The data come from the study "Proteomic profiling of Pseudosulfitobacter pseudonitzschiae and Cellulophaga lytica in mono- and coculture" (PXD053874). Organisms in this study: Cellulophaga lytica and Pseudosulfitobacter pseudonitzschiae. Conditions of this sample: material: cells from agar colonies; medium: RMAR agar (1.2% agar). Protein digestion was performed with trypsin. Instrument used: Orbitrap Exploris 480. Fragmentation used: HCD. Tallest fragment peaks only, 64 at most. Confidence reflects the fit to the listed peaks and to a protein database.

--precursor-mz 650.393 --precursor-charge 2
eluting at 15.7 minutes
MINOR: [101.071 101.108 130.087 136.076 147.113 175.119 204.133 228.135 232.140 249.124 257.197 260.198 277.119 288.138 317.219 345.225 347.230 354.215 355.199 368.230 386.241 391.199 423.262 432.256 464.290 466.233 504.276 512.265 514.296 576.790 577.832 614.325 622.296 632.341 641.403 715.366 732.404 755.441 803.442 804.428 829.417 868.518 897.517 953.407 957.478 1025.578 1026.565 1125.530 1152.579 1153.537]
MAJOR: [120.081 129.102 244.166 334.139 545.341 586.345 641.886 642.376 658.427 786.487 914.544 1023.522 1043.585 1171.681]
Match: KKEQQILSIGR
Reliability: high, 99%
Runners-up: none
Mods: none
Monoisotopic mass: 1298.7670 Da
Explained intensity: 48%
Protein match: Amidophosphoribosyltransferase (Celly_1248, F0RGP7)
Location: 388-398
Species: Cellulophaga lytica
Measured neutral mass: 1298.771 Da
Order taken from the database: none
Peak annotations:
Imm-Q	101.07
a1	101.11
y1	175.12
y2	232.14
b2	257.20
y3	345.23
b3-H2O	368.23
b3	386.24
y4	432.26
b4	514.30
y5	545.34
y10-NH3++	577.83
y10++	586.35
y6-NH3	641.40
y6	658.43
b6	755.44
y7	786.49
b7	868.52
y8-NH3	897.52
y8	914.54
y9-H2O	1025.58
y9-NH3	1026.57
y9	1043.59
y10	1171.68
Probable second peptide in the scan: FEGYANRDSLK, charge 2, m/z 650.32; its peaks: y1 147.11, y2 260.20, b2 277.12, b3 334.14, y3 347.23, y6 732.40, y7 803.44, b8 953.41, y9 1023.52